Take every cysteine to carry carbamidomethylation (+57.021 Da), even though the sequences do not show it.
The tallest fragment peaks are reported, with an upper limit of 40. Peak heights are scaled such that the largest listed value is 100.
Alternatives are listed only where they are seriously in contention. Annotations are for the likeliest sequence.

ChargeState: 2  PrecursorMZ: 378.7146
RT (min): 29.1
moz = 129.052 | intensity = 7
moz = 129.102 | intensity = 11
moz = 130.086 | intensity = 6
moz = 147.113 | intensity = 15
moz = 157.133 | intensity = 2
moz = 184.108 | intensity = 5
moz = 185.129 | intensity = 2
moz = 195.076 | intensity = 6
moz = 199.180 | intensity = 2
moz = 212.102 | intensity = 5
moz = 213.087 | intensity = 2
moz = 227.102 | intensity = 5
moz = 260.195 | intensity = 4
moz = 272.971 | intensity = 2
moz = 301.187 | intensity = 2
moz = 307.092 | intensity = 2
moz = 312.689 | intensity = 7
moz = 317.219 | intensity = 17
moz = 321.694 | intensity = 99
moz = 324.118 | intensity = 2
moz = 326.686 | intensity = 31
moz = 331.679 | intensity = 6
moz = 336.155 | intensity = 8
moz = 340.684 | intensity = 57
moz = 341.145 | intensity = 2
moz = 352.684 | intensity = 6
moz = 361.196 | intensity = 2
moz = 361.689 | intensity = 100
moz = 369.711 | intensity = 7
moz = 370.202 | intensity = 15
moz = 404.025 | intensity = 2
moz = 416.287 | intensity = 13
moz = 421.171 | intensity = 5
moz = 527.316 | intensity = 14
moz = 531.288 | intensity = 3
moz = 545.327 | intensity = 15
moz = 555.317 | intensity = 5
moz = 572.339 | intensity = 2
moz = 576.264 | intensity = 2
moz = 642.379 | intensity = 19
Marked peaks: 147.113 -> y1, 260.195 -> y2, 317.219 -> y3, 416.287 -> y4, 545.327 -> y5, 642.379 -> y6, 321.694 -> y6^2+, 212.102 -> b2, 341.145 -> b3, 129.102 -> y1-18, 130.086 -> y1-17, 527.316 -> y5-18, 312.689 -> y6-18^2+, 195.076 -> b2-17, 324.118 -> b3-17, 184.108 -> a2, 369.711 -> precursor-18^2+, 370.202 -> precursor-17^2+, 227.102 -> int(PE)
Sequence: NPEVGLK
Match confidence: confident
Mods: none | Molecular formula: C33H57N9O11 | Calculated mass: 755.4178 Da | Precursor mass error: -4.1 ppm | Matched intensity: 52% | Bond coverage: 6 of 6 | Protein match: Bifunctional glutamate/proline--tRNA ligase (EPRS1, P07814) | Residues: 536-542 | Organism: Homo sapiens

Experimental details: The sample under study is from Homo sapiens. Proteins were digested with trypsin. MS2 fragmentation method: HCD.